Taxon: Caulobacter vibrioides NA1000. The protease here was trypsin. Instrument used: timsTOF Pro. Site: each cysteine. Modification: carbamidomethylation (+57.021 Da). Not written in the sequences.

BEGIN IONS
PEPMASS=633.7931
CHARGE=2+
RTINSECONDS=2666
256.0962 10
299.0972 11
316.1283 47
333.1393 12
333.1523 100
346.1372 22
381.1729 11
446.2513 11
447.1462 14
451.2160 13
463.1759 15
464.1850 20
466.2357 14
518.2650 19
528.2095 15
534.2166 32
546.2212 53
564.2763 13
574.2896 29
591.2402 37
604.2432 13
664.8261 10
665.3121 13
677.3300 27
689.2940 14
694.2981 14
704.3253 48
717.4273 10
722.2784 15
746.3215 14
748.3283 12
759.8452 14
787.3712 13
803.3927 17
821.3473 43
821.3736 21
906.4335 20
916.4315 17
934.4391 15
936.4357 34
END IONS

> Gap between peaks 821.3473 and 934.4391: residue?
The peaks are 113.0918 apart, matching leucine or isoleucine (L/I) with residue mass 113.0841.

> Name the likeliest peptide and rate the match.
MVDAEFAGIWQ
Confidence in the match: very strong, 99%
Also possible: nothing close

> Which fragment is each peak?
y2-17: 316.1283
y2: 333.1523
b3: 346.1372
DAEF internal: 463.1759
b5-18: 528.2095
b5: 546.2212
y5: 574.2896
y6-17: 704.3253
b7-18: 746.3215
b8: 821.3473
a9: 906.4335
b9-18: 916.4315
b9: 934.4391